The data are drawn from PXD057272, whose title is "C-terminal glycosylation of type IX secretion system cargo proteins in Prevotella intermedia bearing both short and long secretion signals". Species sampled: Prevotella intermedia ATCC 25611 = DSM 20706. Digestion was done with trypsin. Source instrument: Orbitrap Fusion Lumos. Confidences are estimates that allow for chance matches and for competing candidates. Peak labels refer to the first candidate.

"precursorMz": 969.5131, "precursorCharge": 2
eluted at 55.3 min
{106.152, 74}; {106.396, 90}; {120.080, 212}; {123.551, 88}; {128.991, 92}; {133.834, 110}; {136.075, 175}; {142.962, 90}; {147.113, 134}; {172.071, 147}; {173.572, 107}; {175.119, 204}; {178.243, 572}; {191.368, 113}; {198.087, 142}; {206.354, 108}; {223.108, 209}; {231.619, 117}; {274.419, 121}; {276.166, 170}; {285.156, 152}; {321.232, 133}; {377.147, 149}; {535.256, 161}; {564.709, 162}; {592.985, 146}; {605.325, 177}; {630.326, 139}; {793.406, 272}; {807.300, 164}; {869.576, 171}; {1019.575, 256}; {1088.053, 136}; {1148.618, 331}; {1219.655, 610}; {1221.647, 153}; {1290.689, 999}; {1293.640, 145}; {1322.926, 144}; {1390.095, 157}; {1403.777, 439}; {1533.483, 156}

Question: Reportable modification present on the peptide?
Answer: Yes. Modification list: deamidation on Q16.

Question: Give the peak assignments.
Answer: 136.075 Imm-Y, 172.071 int. GN, 175.119 y1, 223.108 a2, 276.166 y2, 285.156 int. GNL, 535.256 b5, 605.325 y5, 630.326 b6-H2O, 793.406 y7, 1019.575 y9, 1148.618 y10, 1219.655 y11, 1290.689 y12, 1403.777 y13

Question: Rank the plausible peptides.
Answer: SYGNLLAAELLTSSLQ(deam)TR, 95%

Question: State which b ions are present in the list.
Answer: b5.